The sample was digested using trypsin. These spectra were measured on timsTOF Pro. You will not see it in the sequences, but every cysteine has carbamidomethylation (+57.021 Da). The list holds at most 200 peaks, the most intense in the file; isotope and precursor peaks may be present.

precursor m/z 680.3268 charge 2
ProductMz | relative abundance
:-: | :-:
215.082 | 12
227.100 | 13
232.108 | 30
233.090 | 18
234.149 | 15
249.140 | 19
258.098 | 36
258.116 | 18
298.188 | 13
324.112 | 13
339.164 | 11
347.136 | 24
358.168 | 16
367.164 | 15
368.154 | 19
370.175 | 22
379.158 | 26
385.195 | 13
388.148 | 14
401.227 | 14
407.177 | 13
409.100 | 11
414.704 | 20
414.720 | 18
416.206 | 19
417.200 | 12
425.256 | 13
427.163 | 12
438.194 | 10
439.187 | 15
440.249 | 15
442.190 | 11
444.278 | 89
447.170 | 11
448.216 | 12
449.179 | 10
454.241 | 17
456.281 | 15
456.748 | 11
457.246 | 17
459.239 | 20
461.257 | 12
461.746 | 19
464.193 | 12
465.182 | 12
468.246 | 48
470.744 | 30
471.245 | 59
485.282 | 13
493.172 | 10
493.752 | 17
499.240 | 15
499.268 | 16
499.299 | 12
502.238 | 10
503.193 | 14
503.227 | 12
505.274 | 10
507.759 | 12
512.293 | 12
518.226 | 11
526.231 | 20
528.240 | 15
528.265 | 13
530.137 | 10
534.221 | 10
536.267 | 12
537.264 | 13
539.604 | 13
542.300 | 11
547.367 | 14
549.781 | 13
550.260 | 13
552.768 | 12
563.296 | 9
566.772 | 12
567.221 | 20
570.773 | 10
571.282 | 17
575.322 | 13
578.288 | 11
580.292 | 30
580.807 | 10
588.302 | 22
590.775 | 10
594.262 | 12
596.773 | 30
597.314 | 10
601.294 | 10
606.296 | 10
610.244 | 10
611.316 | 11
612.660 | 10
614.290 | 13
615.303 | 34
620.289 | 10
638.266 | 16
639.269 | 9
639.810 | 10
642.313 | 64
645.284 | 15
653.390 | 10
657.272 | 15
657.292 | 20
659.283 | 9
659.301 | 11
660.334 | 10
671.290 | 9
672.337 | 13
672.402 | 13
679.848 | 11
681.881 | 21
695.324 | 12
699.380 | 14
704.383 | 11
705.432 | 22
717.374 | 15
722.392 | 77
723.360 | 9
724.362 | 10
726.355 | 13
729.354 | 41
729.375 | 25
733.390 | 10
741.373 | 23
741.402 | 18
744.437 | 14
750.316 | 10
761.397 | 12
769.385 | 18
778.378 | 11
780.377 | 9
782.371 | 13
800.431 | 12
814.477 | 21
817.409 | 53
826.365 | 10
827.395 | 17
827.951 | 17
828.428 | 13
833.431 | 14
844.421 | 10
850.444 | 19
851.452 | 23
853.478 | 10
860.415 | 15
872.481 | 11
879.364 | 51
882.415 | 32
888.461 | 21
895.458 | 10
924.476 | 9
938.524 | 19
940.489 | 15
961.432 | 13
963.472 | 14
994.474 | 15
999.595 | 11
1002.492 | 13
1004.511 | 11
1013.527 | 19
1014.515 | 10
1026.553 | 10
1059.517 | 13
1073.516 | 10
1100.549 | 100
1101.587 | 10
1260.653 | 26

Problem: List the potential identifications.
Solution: CVSYQFMPLSK (99%)

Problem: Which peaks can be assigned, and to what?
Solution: 1100.55 is y9, 444.28 is y4, 722.39 is y6, 232.11 is a2, 347.14 is b3, 850.44 is y7, 1013.53 is y8, 638.27 is b5, 234.15 is y2, 833.43 is y7-NH3, 575.32 is y5, 704.38 is y6-H2O, 639.27 is b5 iso1